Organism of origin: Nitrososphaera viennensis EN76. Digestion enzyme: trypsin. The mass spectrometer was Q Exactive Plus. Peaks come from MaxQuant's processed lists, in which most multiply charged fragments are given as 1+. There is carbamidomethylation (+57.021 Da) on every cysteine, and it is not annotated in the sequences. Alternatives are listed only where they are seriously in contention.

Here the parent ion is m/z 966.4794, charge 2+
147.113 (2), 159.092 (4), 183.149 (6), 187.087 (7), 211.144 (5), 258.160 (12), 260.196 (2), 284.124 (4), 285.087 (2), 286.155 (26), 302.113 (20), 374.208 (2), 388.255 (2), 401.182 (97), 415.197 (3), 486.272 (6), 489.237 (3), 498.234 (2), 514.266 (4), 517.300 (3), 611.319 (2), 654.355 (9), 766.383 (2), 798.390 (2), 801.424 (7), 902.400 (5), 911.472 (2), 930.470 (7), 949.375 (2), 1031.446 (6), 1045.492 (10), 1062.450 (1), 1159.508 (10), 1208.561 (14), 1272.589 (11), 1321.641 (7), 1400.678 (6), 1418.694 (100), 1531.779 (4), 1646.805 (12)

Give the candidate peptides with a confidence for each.
VWDLPLYDEFHEQIK
Certainty: secure

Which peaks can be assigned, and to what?
147.113 is y1, 260.196 is y2, 388.255 is y3, 517.300 is y4, 654.355 is y5, 801.424 is y6, 930.470 is y7, 1045.492 is y8, 1208.561 is y9, 1321.641 is y10, 1418.694 is y11, 1531.779 is y12, 1646.805 is y13, 286.155 is b2, 401.182 is b3, 514.266 is b4, 611.319 is b5, 1400.678 is y11-H2O, 258.160 is a2, 486.272 is a4, 183.149 is int(LP-CO), 211.144 is int(LP), 302.113 is int(WD), 374.208 is int(PLY), 415.197 is int(WDL), 489.237 is int(PLYD), 159.092 is imm. W